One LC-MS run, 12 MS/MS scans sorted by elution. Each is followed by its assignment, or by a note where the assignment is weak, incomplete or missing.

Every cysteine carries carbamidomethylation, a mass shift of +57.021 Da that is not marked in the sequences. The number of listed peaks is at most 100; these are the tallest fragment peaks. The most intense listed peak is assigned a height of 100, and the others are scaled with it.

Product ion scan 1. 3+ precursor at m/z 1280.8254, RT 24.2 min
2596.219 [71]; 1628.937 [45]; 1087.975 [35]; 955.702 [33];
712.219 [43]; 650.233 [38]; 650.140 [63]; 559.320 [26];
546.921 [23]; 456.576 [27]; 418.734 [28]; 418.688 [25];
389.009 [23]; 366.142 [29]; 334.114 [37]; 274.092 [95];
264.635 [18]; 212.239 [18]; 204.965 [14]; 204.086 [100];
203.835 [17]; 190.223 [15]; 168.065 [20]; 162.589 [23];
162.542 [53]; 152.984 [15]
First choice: unidentified

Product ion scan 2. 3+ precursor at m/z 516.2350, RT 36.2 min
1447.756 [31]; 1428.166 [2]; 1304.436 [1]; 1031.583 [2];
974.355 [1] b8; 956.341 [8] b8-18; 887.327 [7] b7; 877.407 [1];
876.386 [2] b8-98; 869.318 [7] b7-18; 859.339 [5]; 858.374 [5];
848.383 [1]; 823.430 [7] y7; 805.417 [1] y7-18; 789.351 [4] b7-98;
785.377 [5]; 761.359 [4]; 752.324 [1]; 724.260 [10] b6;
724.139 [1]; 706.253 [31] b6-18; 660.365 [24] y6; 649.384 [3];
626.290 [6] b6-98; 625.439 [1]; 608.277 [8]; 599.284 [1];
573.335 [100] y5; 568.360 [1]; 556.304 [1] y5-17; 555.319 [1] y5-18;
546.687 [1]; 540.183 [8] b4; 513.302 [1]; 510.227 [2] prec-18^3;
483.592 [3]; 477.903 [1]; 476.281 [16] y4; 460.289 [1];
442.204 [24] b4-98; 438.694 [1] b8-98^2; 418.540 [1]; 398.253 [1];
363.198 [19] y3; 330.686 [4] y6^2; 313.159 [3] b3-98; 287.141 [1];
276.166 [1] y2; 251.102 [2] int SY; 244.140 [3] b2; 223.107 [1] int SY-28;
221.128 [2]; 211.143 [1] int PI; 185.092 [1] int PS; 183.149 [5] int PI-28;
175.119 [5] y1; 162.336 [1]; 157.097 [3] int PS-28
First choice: RSS(+79.97)EPSYSPISTR 0.90 / RS(+79.97)SEPSYSPISTR 0.10
Modifications: phosphorylation on S3
Elemental formula: C61H100N19O26P
Error: +0.5 ppm
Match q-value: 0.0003

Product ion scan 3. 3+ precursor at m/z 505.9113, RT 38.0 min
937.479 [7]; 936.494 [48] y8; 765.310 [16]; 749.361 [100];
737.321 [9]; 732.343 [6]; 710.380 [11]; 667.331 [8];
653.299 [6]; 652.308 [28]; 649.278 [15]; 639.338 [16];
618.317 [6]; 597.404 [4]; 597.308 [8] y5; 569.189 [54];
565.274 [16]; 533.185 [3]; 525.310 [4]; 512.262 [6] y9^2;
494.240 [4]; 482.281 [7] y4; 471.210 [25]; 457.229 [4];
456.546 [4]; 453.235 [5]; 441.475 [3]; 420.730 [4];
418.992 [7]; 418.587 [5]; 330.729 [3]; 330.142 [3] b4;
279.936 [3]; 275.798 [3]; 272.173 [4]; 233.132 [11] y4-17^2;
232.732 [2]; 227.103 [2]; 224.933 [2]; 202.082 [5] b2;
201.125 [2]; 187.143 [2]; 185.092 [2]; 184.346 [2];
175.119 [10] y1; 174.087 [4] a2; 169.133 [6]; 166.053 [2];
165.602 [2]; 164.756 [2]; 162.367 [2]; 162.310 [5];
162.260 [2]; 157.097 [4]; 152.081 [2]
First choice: NSGAYSPELDGHIR 0.95
Modifications: none
Elemental formula: C64H98N20O23
Error: +0.5 ppm
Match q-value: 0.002

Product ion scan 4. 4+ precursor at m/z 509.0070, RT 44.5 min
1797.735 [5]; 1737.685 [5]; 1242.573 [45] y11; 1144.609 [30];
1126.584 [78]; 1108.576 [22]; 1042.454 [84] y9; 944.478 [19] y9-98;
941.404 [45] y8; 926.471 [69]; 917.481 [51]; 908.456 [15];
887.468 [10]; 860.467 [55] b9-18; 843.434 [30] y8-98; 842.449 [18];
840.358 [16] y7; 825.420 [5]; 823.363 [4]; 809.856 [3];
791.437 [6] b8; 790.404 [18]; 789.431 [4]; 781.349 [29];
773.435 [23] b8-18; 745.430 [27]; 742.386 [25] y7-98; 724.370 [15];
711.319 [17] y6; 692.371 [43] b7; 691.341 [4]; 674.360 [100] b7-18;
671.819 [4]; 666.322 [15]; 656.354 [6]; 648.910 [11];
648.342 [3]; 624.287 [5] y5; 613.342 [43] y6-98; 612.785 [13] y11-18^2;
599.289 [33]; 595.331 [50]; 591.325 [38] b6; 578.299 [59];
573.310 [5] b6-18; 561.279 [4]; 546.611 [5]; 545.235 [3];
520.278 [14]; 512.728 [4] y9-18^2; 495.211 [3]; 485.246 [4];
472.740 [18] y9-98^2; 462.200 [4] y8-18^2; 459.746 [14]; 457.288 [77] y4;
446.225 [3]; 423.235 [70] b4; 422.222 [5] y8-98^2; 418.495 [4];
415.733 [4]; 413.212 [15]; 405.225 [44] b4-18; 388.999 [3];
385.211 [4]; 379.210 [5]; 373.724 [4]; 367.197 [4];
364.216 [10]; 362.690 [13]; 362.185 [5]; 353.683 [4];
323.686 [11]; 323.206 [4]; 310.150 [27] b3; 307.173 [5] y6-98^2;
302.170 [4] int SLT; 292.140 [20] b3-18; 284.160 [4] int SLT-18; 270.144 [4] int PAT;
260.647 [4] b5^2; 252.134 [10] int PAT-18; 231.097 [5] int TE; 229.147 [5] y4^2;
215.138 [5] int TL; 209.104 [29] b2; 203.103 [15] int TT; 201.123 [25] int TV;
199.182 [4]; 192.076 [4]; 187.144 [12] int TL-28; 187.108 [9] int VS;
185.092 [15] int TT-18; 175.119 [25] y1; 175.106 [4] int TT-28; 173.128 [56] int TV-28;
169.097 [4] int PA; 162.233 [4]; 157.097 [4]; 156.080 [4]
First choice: AHTLPATVSLTTESS(+79.97)PGKR 0.95
Modifications: phosphorylation on S15
Elemental formula: C83H142N25O32P
Error: -0.1 ppm
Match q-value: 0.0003
Probable co-eluting peptide: RDVNNFDQDFTR (3+), giving 485.246 = b4, 599.289 = b5, 666.322 = y5, 781.349 = y6

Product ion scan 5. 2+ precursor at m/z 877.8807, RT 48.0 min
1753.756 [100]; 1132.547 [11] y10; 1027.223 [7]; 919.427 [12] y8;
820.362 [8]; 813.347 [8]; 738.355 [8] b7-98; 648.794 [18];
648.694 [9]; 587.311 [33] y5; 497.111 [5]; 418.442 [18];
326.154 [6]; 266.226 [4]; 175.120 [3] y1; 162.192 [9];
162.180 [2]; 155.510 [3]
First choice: AQS(+79.97)QQNVCATPSLDR 0.85
Modifications: phosphorylation on S3
Elemental formula: C66H112N23O29PS
Error: +0.8 ppm
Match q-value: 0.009

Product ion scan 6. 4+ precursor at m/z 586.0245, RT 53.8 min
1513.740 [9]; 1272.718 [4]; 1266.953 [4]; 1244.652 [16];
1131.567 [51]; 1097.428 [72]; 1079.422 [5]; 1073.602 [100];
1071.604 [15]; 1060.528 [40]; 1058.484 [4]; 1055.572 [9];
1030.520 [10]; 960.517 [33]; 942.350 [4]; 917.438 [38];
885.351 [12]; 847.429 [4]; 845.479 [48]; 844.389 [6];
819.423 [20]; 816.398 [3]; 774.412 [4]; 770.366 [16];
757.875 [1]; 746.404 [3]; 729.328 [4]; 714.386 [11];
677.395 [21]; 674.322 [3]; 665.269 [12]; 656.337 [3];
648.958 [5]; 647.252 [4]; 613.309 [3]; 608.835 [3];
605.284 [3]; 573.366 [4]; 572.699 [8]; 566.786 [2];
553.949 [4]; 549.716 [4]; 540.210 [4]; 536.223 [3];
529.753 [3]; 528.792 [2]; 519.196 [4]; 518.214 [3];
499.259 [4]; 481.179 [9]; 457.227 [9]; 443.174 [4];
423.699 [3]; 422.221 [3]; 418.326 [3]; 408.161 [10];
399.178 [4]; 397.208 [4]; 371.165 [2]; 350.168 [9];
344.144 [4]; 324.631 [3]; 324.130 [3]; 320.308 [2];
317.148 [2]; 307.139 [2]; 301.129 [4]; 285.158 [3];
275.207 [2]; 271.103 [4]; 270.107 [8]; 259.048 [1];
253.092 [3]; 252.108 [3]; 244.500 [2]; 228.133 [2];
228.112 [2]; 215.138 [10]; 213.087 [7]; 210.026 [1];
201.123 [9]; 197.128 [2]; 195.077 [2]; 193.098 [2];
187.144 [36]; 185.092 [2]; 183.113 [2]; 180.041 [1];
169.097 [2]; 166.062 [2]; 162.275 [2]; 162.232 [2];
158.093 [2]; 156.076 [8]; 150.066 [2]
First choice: none found

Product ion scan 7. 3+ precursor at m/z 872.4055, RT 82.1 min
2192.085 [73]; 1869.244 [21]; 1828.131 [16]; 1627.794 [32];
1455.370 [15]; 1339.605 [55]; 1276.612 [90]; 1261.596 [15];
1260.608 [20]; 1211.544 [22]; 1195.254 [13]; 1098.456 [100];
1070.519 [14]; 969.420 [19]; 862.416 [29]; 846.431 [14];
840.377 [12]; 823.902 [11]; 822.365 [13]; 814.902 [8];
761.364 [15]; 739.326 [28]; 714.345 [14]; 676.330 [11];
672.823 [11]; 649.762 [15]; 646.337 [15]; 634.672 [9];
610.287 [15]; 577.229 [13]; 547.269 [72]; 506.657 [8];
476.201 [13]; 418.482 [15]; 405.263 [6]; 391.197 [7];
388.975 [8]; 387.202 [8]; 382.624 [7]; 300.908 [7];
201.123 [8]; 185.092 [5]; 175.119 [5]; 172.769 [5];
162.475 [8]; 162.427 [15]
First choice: no reliable match

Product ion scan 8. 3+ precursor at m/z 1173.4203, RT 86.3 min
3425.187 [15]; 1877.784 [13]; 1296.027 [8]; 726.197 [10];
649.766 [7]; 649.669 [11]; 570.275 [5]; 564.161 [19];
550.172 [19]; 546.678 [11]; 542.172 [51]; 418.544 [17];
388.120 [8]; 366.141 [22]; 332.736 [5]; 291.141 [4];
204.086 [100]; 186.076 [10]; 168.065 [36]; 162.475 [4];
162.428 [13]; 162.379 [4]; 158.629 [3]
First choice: no reliable match

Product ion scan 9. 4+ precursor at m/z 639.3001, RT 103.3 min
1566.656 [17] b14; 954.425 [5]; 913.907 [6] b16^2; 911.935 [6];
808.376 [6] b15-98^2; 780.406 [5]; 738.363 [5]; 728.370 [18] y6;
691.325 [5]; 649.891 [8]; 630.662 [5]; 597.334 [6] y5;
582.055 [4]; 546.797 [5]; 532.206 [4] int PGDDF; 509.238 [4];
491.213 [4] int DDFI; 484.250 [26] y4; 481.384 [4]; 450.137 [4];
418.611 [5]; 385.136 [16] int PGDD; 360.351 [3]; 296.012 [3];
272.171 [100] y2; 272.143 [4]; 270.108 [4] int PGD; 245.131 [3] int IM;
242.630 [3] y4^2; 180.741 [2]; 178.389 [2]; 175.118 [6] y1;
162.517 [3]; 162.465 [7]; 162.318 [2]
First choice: NNPIHDKS(+79.97)PVPGDDFIMLPDPR 0.90
Modifications: phosphorylation on S8
Elemental formula: C109H169N30O37PS
Error: -0.4 ppm
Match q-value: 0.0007

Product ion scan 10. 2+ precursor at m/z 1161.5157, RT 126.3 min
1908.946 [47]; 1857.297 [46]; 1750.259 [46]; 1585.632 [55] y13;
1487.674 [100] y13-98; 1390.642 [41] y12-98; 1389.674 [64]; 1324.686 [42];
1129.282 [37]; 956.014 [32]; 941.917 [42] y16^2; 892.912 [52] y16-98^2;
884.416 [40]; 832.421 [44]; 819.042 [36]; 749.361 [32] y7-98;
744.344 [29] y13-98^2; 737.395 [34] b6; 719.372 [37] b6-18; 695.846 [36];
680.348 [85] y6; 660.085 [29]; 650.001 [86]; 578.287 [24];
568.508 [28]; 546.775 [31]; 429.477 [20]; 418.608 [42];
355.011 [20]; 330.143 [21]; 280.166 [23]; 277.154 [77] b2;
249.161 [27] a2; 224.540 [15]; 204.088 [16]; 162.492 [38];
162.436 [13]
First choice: YIYPSLPY(+79.97)SPITS(+79.97)PHSSPR 0.30 / YIYPSLPYS(+79.97)PITS(+79.97)PHSSPR 0.30 / YIYPSLPYSPIT(+79.97)S(+79.97)PHSSPR 0.25

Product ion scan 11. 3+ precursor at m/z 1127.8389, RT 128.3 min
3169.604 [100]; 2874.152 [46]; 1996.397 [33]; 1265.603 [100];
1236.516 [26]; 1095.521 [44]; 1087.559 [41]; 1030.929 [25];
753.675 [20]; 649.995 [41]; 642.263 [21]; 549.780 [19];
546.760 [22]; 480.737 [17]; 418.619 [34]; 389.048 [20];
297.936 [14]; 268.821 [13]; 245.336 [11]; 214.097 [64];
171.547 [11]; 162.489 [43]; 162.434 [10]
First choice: no peptide assigned

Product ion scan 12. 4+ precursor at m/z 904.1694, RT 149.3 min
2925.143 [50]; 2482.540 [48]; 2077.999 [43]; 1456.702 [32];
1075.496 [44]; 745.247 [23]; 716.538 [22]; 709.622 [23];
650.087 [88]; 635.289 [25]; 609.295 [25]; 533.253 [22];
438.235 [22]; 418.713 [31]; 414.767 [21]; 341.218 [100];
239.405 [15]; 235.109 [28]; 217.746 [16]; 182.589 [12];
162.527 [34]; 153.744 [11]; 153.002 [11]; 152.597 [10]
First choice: no confident match

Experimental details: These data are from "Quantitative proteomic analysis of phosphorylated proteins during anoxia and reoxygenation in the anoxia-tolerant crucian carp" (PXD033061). The sample is from Carassius carassius. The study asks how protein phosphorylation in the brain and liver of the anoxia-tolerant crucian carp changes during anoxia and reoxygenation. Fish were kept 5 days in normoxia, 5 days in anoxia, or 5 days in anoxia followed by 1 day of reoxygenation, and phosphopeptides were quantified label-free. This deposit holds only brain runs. Experimental condition: material: brain; extract: phosphopeptides (TiO2 enrichment). Peptides were produced with trypsin as the protease. Run on Q Exactive.